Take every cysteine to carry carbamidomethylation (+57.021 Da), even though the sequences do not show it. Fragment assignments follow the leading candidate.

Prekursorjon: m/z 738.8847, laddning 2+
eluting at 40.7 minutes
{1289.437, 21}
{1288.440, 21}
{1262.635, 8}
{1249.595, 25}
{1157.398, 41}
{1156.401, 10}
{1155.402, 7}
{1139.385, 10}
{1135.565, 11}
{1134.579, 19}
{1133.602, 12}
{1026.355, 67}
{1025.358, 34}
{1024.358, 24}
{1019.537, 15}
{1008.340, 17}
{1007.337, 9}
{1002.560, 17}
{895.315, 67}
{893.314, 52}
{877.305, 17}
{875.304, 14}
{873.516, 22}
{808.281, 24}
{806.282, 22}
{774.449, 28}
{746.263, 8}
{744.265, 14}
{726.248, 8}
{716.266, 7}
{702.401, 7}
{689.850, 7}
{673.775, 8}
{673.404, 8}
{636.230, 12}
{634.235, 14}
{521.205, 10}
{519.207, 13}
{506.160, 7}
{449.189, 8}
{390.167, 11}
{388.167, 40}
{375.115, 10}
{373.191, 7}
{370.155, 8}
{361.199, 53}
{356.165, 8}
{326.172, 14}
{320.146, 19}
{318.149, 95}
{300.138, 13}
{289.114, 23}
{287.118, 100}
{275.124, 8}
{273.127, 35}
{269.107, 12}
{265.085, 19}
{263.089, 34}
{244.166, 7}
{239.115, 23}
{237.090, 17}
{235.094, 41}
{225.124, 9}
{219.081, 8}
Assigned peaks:
mz,ion
361.199,y2
702.401,y5
1019.537,y8
1134.579,y9
1249.595,y10
326.172,b3-17
Call: VKDN(+0.98)SMVIIDWR [favoured]
Measured neutral mass: 1475.755 Da

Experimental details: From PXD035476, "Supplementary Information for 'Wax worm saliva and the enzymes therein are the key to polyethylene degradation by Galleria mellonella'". Organism of origin: Galleria mellonella. Saliva diluted in Tris-Cl/NaCl/DTT/glycerol buffer; tryptic peptides separated on Easy-nLC 1000 with PepMap C18 (15 cm), 60 min gradient; Q Exactive HF, data-dependent top-15 HCD, positive mode; Sequest/Proteome Discoverer search. Proteins were cut into peptides with trypsin. The spectra were recorded on Q Exactive HF.